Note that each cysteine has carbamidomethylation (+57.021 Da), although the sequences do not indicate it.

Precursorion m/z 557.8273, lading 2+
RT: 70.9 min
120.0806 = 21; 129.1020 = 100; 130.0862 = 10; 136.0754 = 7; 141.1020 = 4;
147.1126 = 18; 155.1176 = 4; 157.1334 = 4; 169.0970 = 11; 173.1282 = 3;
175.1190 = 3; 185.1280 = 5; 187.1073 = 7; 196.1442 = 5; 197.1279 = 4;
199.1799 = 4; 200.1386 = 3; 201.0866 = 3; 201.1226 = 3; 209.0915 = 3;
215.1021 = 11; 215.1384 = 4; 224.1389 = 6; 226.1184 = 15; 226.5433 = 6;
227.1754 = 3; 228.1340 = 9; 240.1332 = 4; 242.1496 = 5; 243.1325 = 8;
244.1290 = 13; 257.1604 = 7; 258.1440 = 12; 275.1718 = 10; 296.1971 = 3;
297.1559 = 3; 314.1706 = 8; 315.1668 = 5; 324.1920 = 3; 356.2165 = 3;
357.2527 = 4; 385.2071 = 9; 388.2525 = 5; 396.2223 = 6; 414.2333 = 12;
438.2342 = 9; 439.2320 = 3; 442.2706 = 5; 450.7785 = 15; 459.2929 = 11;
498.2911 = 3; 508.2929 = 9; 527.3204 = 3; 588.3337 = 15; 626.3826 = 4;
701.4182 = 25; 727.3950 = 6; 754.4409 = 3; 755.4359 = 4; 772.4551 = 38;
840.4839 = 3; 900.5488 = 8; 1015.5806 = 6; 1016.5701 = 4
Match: VDKAIEALQK
Confidence: 0.99
Modifications: none; Elemental formula: C49H87N13O16; Theoretical neutral mass: 1113.6394 Da; Intensity explained: 73%; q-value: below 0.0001; Protein match: Aspartate/tyrosine/aromatic aminotransferase (Ferpe_1083, H9UCE5); Protein positions: 46-55; Taxon: Fervidobacterium pennivorans; Precursor neutral mass: 1113.640 Da; Cleavage: one end was not made by the enzyme
Fragment assignments: {"129.1020": "y(1)-H2O+", "772.4551": "y(7)+", "701.4182": "y(6)+", "147.1126": "y(1)+", "588.3337": "y(5)+", "450.7785": "y(8)++", "244.1290": "internal DK", "258.1440": "y(2)-NH3+", "414.2333": "b(4)+", "215.1021": "b(2)+", "459.2929": "y(4)+", "275.1718": "y(2)+", "130.0862": "y(1)-NH3+", "508.2929": "y(9)++", "385.2071": "internal AIEA", "314.1706": "internal AIE", "243.1325": "internal IE", "900.5488": "y(8)+", "257.1604": "y(2)-H2O+", "187.1073": "a(2)+", "1015.5806": "y(9)+", "396.2223": "b(4)-H2O+", "727.3950": "b(7)+", "388.2525": "y(3)+", "442.2706": "y(4)-NH3+", "185.1280": "internal AI", "315.1668": "internal DKA", "242.1496": "internal LQ", "157.1334": "internal AI-CO", "215.1384": "internal IE-CO", "755.4359": "y(7)-NH3+", "840.4839": "b(8)+", "201.0866": "internal EA", "527.3204": "b(5)+", "754.4409": "y(7)-H2O+", "200.1386": "internal KA"}

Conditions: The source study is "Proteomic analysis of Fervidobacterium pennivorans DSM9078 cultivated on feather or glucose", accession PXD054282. Source organism: Fervidobacterium pennivorans DSM 9078. Sample details: strain: DSM 9078; genome: CP003260. Enzymatic digestion was performed using trypsin. Acquisition instrument: Orbitrap Exploris 480.